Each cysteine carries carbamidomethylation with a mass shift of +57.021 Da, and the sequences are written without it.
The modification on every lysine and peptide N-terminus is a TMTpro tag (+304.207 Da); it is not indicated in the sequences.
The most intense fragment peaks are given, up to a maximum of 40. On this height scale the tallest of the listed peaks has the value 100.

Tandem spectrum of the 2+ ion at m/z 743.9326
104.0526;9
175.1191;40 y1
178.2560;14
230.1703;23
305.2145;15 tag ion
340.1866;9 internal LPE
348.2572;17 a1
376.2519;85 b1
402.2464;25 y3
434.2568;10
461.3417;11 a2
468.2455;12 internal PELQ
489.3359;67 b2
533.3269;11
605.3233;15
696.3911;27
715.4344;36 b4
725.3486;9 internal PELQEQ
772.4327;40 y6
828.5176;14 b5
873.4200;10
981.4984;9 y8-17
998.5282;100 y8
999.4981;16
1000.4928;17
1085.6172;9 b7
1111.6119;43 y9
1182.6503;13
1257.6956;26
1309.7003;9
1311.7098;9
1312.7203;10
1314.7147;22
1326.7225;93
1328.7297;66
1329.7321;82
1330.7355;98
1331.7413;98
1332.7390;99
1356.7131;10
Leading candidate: ALPELQEQVR
Chance of being right: 0.99
Modified residues: only the fixed ones | Calculated mass: 1485.8476 Da | Species: Mus musculus | Observed mass: 1485.851 Da

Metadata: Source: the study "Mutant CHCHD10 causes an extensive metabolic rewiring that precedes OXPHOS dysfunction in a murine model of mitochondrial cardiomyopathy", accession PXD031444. The sample originates from Mus musculus. The sample: material: heart. Enzymatic digestion was performed using trypsin. The instrument in this experiment was Orbitrap Fusion Lumos; ions were fragmented by HCD.